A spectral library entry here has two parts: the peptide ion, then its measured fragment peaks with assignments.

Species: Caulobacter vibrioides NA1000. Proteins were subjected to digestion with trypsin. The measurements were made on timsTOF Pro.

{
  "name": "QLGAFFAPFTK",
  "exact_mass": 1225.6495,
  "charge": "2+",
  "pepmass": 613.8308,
  "mz": [197.130,224.139,225.118,243.149,247.107,282.145,300.128,300.152,323.211,324.202,325.186,328.166,334.100,341.085,345.236,346.175,347.204,353.164,353.180,353.194,361.209,370.211,383.151,384.106,400.177,409.183,410.193,417.211,434.243,440.260,441.241,441.702,445.204,448.217,457.190,464.133,474.270,480.178,484.557,486.218,492.277,493.290,494.286,497.248,500.250,501.250,514.220,514.279,519.765,523.240,534.293,538.253,539.756,548.737,563.325,566.213,566.729,572.743,587.818,592.323,592.807,595.820,597.224,603.319,622.338,634.280,642.376,643.389,647.313,650.313,663.237,665.349,679.290,679.366,681.970,685.838,693.407,710.386,717.365,747.407,783.325,791.433,792.381,802.463,820.898,857.457,875.441,913.958,927.502,930.498,934.504,941.560,963.479,985.516,1063.543,1181.572,1195.549,1208.643,1227.594,1228.546],
  "h": [6,13,9,5,7,33,5,7,6,5,16,6,5,5,5,27,7,7,33,10,6,10,6,5,6,5,9,9,6,27,5,10,9,6,6,7,6,6,9,5,49,15,18,6,14,14,6,13,5,6,5,5,6,5,26,7,7,5,8,5,11,5,7,5,7,6,7,11,8,5,7,5,5,5,6,6,36,65,20,9,5,6,21,5,6,43,6,5,6,6,7,7,9,62,8,16,14,100,69,16],
  "assignment": ["","b2-H2O+","","","","b3-NH3+","","","","","","internal-PFT-H2O","","","","internal-PFT","","","b4-NH3+","","","b4+","","","","","","internal-APFT","","","","","","","","","y4-H2O+","","","","y4+","","","","b5-NH3+","","","","","","","","","","y5+","","","","","","","","","","","","","","b6-NH3+","","","","","","","","","y6+","b7-H2O+","","","","","","","y7+","","","","","","","","y9+","b10-NH3+","","","","",""]
}
Reliability: 99%

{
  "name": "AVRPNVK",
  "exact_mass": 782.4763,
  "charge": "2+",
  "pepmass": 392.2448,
  "mz": [209.138,224.140,225.115,237.142,246.180,265.659,269.660,271.180,282.153,283.172,284.678,292.133,299.216,310.184,311.169,323.180,327.213,340.208,341.183,351.174,351.197,360.213,360.223,361.232,364.201,368.203,373.220,379.212,383.239,386.186,422.248,423.281,424.227,424.266,431.209,435.267,439.276,440.249,441.291,451.262,457.277,467.273,467.310,468.255,468.284,485.284,493.286,503.275,509.304,510.160,510.314,512.306,521.290,522.261,536.370,538.308,539.340,540.324,554.329,556.307,566.334,568.355,578.344,584.346,592.351,594.376,596.351,608.312,609.383,610.410,613.376,620.345,637.378,654.403,655.390,657.403,667.372,667.383,695.418,712.445,783.485],
  "h": [1,1,1,1,3,2,2,2,1,2,2,1,5,2,3,3,28,3,2,4,1,2,2,3,2,12,2,1,2,1,6,3,1,4,1,1,4,3,5,6,7,5,7,2,2,2,7,2,2,1,32,1,6,1,1,100,2,3,1,2,1,2,2,2,3,2,16,1,62,1,14,2,13,9,6,1,2,4,2,13,17],
  "assignment": ["","","","","y2+","","b5++","","","","","","a3+","b3-NH3+","internal-PNV","","b3+","","","","","","y3+","","","internal-RPN","","","precursor-H2O++","","","","","b4+","","","","y4-NH3+","","","y4+","internal-VRPN","","","","","","","","","a5+","","","","","b5+","","","","","","","","","","","y5-NH3+","","a6+","","y5+","b6-NH3+","b6+","","","","","","y6-NH3+","y6+","precursor+"]
}
Reliability: 99%